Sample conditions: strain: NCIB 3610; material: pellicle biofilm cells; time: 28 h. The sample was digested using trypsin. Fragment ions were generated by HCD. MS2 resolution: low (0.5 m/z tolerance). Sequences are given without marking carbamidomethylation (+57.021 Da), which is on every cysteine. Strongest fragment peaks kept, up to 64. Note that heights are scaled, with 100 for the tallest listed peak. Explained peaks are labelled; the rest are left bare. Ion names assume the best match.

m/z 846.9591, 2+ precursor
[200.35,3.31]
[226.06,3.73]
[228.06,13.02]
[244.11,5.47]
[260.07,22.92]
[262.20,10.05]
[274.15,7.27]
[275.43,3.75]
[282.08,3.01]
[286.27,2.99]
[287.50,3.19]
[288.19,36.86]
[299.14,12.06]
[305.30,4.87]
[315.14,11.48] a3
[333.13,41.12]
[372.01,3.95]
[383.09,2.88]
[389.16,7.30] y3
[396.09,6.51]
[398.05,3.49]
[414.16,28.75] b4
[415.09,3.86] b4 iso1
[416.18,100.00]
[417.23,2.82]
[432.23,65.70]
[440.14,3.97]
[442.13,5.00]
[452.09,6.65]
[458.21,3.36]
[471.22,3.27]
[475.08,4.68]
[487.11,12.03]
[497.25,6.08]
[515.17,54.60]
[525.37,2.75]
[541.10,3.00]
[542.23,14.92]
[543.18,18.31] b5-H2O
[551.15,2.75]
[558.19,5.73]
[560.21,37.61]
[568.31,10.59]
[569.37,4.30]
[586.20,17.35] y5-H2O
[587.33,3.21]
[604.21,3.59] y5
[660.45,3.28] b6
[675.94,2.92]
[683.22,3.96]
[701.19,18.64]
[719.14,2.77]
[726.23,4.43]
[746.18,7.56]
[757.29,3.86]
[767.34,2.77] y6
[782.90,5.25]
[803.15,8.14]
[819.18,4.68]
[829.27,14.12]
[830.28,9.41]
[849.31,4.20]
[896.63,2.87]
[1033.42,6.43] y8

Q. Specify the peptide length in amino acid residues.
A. It has 14 residues.

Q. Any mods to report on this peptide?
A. No, none to report.

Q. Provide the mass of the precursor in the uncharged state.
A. 1691.904 Da, found by subtracting 1.00728 from the m/z and multiplying the difference by 2.

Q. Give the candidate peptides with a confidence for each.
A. KLTAFVHEYSQNKK, probability 99%

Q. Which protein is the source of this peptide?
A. Uroporphyrinogen decarboxylase (hemE, P32395), residues 335 to 348.

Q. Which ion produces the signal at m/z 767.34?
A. That peak, m/z 767.34, is y6: the last 6 residues (YSQNKK), charge 1+.

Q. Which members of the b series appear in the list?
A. b4 and b6.